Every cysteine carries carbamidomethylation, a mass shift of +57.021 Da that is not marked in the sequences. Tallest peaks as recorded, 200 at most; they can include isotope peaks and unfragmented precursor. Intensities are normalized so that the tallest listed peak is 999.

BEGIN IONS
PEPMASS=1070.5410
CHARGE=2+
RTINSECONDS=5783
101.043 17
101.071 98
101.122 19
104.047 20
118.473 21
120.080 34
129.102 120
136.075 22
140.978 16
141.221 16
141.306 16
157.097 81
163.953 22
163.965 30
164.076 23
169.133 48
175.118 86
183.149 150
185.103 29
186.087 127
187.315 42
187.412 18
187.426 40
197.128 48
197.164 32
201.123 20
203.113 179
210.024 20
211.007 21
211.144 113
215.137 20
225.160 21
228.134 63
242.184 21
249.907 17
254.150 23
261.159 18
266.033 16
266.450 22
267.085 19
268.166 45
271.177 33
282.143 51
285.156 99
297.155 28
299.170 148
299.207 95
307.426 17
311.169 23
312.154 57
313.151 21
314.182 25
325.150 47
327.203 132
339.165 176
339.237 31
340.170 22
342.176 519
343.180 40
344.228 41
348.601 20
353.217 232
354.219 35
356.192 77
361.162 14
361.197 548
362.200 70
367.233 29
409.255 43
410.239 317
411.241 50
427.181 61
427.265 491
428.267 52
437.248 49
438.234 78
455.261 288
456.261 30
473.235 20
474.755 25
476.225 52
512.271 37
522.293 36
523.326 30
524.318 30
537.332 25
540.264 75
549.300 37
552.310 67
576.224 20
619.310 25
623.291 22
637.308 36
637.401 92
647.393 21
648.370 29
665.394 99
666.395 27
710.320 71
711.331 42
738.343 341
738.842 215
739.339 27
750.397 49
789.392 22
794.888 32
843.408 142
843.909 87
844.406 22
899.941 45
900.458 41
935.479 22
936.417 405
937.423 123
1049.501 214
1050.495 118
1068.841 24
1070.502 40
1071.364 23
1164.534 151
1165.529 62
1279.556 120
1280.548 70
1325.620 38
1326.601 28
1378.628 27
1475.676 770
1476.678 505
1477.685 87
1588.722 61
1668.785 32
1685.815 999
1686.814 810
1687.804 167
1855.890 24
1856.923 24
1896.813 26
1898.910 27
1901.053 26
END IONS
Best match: GVQGLPLPVDDLPESFDWR
Reliability: 99%
Other candidates: -
Mods: none | Chemical formula: C98H146N24O30 | Mass error: +1.8 ppm | Intensity explained: 75% | Backbone bonds with an ion: 16 of 18 | Species: Marchantia polymorpha
Annotated peaks: y14 at 1685.815; y14 M+1 at 1686.814; y12 at 1475.676; y2 at 361.197; b4 at 342.176; y12 M+1 at 1476.678; a5 at 427.265; y7 at 936.417; y12^2 at 738.343; b5 at 455.261; y12^2 M+1 at 738.842; y8 at 1049.501; y14 M+2 at 1687.804; y9 at 1164.534; LP-CO internal at 183.149; QGL internal at 299.170; y14^2 at 843.408; QG internal at 186.087; y7 M+1 at 937.423; y10 at 1279.556; a2 at 129.102; LP internal at 211.144; b7 at 665.394; b3 at 285.156; Imm-Q at 101.071; a7 at 637.401; y14^2 M+1 at 843.909; y12 M+2 at 1477.685; y1 at 175.118; b2 at 157.097; b5-NH3 at 438.234; PVDDL internal at 540.264; y5 at 710.320; y2 M+1 at 362.200; b6 at 552.310; VQ internal at 228.134; y9 M+1 at 1165.529; PVDD internal at 427.181; PVD internal at 312.154; a5 M+1 at 428.267; y3 at 476.225; b5-H2O at 437.248; PV-CO internal at 169.133; PV internal at 197.128; b4-NH3 at 325.150; y15^2 at 899.941; GLP internal at 268.166; b4 M+1 at 343.180; PLPVD internal at 522.293; Imm-F at 120.080; y14-NH3 at 1668.785; y13^2 at 794.888; a6 at 524.318; b5 M+1 at 456.261; b7-NH3 at 648.370; y11 at 1378.628; y12^2 M+2 at 739.339; b7 M+1 at 666.395; a4 at 314.182; y14^2 M+2 at 844.406; y4 at 623.291; b7-H2O at 647.393; PESFD internal at 576.224

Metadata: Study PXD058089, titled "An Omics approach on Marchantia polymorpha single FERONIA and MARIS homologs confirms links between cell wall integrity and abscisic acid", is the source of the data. The sample was sourced from Marchantia polymorpha. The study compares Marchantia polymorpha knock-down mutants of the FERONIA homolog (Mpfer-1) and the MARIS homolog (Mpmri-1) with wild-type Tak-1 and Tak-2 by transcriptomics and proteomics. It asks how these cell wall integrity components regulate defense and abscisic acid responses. Sample conditions: run type: fraction series; material: thallus with rhizoids; pooled conditions: Tak-1, Tak-2, Mpfer-1, Mpmri-1; extract: strong cation exchange fractionation; fraction: SCX fraction 7. Protease: trypsin. Instrument: Q Exactive Plus (fragmentation by HCD).